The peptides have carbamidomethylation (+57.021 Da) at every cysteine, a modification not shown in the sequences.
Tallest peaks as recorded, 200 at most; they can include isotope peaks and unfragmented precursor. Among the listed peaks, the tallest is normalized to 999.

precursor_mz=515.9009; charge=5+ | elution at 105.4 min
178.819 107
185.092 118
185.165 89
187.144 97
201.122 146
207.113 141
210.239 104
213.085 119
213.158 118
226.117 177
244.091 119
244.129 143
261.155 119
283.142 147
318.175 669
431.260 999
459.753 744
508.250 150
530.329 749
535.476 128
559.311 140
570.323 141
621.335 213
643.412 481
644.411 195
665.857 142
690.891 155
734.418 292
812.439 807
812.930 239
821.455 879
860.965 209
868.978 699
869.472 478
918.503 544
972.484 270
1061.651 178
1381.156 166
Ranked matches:
* NELHHLLDKPQLQGIPVLVLGNK | very likely
Modifications: none
Theoretical neutral mass: 2574.4646 Da
Error: +1.4 ppm
Share of listed intensity explained: 54%
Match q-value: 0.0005
Precursor neutral mass: 2574.468 Da
Residues the ladder does not order: N1-E2, L3-D8, K9-G14, P16-V17, N22-K23
Fragment assignments: 261.155 is y2; 318.175 is y3; 431.260 is y4; 530.329 is y5; 643.412 is y6; 244.091 is b2; 972.484 is b8; 812.439 is b14++; 868.978 is b15++; 244.129 is y2-NH3; 185.165 is internal VL-CO; 213.158 is internal VL; 226.117 is internal PQ; 644.411 is y6 13C; 869.472 is b15++ 13C

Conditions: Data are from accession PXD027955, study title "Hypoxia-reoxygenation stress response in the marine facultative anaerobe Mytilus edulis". The sample derives from Mytilus edulis. Sample details: material: digestive gland mitochondria; extract: phosphoprotein enrichment; treatment: normoxic control. Protein cleavage by trypsin. Measurements were performed with Q Exactive as the instrument.